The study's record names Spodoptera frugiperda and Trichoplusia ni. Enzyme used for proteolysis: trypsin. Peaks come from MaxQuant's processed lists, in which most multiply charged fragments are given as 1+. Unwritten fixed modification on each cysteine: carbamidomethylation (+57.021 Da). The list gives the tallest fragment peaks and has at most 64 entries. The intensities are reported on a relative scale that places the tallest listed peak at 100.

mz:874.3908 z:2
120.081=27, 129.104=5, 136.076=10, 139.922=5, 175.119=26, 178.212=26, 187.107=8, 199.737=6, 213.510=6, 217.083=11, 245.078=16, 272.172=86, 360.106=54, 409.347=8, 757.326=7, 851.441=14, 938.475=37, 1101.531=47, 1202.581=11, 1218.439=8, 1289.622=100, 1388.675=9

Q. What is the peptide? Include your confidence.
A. DEDVSTYSWEFLTR
ID confidence: 99%
Not ruled out: n/a

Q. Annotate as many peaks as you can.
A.
  175.12 y1
  851.44 y6
  938.48 y7
  1101.53 y8
  1202.58 y9
  1289.62 y10
  1388.68 y11
  245.08 b2
  360.11 b3
  217.08 a2
  187.11 internal VS
  120.08 Imm-F
  136.08 Imm-Y